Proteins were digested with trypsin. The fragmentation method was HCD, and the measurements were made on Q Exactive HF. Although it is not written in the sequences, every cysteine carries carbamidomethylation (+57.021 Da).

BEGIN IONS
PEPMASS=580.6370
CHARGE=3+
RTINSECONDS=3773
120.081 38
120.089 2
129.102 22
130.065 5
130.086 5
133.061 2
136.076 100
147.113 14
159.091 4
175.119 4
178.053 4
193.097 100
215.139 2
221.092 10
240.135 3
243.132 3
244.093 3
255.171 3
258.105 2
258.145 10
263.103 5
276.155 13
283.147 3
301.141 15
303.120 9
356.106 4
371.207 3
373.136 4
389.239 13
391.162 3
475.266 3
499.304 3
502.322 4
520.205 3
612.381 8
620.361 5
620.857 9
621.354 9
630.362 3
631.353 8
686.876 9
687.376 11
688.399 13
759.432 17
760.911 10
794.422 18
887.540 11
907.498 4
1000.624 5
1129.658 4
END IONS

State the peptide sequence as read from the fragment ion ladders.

The precursor has m/z 580.6370 and charge 3+, which gives a neutral mass of 1738.889 Da.

We read the y series from the C-terminus, starting from water plus a proton (19.018):
y1 147.113: +128.095 = K
y2 276.155: +129.042 = E
y3 389.239: +113.084 = L/I
y4 502.322: +113.083 = L/I
y5 688.399: +186.077 = W
y6 759.432: +71.033 = A
y7 887.540: +128.108 = K
y8 1000.624: +113.084 = L/I
y9 1129.658: +129.034 = E
From: last y ion; to: whole peptide (MH+); difference: 610.24 = a stretch of undetermined residues

What the steps support is [610.24]ELKAWLLEK; they leave the rest open. Leu and Ile weigh the same, so both are written L.

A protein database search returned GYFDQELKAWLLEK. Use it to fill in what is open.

Gap 610.24 -> GYFDQ (610.239)
Calculated mass 1738.893 Da; observed 1738.889 Da.

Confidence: 0.99
Fragment annotation: [(120.081, "immonium F"), (129.102, "y1-H2O"), (130.086, "y1-NH3"), (136.076, "immonium Y"), (147.113, "y1"), (159.091, "immonium W"), (193.097, "a2"), (215.139, "internal-EL-CO"), (221.092, "b2"), (243.132, "internal-EL"), (244.093, "internal-DQ"), (258.145, "y2-H2O"), (263.103, "internal-FD"), (276.155, "y2"), (371.207, "internal-AWL"), (373.136, "internal-DQE"), (389.239, "y3"), (391.162, "internal-FDQ"), (499.304, "internal-LKAW"), (502.322, "y4"), (520.205, "internal-FDQE"), (620.361, "y10-H2O++"), (620.857, "y10-NH3++"), (621.354, "y10-NH3++ iso1"), (686.876, "y11++"), (687.376, "y11++ iso1"), (688.399, "y5"), (759.432, "y6"), (887.540, "y7"), (1000.624, "y8"), (1129.658, "y9")]